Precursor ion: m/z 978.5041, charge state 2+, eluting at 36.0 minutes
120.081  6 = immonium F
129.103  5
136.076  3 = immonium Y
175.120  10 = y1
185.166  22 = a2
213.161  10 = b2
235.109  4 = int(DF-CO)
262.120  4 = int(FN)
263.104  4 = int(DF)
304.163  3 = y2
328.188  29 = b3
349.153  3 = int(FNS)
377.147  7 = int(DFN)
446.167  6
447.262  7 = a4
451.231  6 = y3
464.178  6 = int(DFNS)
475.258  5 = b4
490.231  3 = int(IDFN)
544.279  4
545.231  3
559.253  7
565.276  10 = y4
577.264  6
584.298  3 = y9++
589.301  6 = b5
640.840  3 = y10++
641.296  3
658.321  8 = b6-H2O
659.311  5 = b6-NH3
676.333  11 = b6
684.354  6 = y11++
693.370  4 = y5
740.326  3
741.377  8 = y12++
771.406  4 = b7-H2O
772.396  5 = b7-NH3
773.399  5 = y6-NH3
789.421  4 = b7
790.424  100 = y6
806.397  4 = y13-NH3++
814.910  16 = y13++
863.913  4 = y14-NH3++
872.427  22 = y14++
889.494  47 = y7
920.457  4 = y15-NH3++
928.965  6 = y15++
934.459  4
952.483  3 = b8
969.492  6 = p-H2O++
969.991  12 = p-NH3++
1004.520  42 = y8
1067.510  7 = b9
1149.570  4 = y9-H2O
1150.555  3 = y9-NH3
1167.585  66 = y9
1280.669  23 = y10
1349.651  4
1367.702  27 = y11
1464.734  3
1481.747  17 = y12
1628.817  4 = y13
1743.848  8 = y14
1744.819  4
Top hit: VIDFNSLYDVPKNFER
P(correct): 0.99
Modified residues: none
Calculated mass: 1954.9789 Da
Matched intensity: 92%
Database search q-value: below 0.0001
Source protein: Heat shock protein, Hsp20 family (DVU_2441, Q729B1)
Location: 2-17
Residues the ladder does not order: none

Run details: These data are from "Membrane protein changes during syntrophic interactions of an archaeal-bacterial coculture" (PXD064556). Species in the dataset: Nitratidesulfovibrio vulgaris str. Hildenborough and Methanococcus maripaludis S2. The peptides come from proteins digested with trypsin. Precursors were fragmented using HCD; instrument: Orbitrap Exploris 480.